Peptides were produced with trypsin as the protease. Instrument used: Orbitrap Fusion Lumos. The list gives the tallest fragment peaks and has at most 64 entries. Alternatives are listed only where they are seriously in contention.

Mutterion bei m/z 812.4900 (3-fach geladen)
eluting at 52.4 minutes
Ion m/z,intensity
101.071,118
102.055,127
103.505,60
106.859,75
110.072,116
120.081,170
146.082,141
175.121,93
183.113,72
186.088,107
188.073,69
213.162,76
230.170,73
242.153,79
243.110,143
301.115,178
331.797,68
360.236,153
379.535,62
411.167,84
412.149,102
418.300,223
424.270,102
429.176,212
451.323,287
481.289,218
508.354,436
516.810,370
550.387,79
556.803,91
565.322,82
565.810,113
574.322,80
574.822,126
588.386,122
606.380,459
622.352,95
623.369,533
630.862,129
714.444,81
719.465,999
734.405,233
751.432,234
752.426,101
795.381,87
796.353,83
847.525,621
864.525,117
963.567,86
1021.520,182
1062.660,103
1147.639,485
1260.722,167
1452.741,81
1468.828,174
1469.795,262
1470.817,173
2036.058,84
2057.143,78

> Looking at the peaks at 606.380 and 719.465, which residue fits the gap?
The separation is 113.085, consistent with leucine or isoleucine (L/I) at residue mass 113.084.

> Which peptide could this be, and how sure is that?
(+304.21)-LSTIQNADLIVVIENGK(+304.21)
Est. probability: 99%

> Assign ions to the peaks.
101.071 = Q immonium | 102.055 = E immonium | 301.115 = internal NAD | 418.300 = b1 | 429.176 = internal QNAD | 451.323 = y1 | 508.354 = y2 | 606.380 = b3 | 719.465 = b4 | 734.405 = y4-NH3 | 751.432 = y4 | 847.525 = b5 | 864.525 = y5 | 1062.660 = y7 | 1147.639 = b8 | 1260.722 = b9

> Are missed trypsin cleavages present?
Zero.